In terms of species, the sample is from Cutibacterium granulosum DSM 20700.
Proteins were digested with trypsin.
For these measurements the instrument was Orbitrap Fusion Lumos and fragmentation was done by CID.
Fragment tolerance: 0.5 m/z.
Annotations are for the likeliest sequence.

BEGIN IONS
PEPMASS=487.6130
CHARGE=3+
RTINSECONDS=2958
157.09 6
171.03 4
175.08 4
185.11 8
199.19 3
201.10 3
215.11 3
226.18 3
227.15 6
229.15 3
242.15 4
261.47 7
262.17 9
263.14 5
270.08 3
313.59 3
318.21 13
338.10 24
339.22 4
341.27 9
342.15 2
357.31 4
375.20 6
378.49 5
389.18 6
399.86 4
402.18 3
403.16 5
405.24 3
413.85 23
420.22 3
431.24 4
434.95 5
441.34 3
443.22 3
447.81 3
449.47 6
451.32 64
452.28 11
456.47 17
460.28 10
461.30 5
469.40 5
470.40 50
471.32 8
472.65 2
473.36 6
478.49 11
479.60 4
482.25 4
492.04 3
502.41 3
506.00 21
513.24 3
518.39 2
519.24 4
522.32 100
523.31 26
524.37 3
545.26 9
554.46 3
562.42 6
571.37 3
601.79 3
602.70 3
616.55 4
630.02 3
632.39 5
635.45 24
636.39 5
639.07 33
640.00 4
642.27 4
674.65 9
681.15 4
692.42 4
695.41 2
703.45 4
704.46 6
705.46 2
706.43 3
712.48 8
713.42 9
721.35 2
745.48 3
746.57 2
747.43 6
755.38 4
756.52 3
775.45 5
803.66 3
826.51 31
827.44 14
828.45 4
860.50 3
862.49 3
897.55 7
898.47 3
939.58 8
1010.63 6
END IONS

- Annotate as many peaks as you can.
  - y1, 175.08
- y2, 338.10
- y3, 451.32
- y4, 522.32
- y5, 635.45
- y5++, 318.21
- y6, 706.43
- y11++, 639.07
- y12++, 674.65
- b2, 185.11
- b3, 242.15
- b7, 755.38
- b8, 826.51
- b8++, 413.85
- b9, 939.58
- b9++, 470.40
- b10, 1010.63
- b10++, 506.00
- y3 isotope, 452.28
- y4 isotope, 523.31
- y5 isotope, 636.39
- b8 isotope, 827.44

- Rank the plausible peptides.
  LAGRLDEALAIYR
Certainty: near certain, 99%